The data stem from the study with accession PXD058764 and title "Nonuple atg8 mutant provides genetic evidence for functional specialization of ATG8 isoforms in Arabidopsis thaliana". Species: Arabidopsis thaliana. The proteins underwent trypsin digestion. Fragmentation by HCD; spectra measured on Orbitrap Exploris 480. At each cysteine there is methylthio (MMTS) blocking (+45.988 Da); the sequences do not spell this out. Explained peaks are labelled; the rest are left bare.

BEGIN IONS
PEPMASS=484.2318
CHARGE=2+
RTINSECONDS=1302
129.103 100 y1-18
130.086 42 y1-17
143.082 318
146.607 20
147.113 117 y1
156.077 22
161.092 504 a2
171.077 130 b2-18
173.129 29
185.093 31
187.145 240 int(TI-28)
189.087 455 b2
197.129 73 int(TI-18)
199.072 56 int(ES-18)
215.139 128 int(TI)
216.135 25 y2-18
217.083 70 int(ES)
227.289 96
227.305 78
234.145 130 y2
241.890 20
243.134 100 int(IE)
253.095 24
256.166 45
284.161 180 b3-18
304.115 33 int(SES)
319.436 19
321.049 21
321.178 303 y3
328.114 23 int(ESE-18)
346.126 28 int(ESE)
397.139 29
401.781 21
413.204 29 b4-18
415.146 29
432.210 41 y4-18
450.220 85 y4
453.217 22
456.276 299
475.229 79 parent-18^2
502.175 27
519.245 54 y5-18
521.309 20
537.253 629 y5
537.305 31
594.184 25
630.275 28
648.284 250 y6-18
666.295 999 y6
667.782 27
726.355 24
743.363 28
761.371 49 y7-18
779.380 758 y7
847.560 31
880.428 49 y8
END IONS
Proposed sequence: STIESESSK
Confidence: secure, 99%
Elemental formula: C38H66N10O19; Monoisotopic mass: 966.4506 Da; Precursor error: -1.6 ppm; Matched intensity: 81%; Cleavages seen: 8 of 8; Stretches of unproven order: none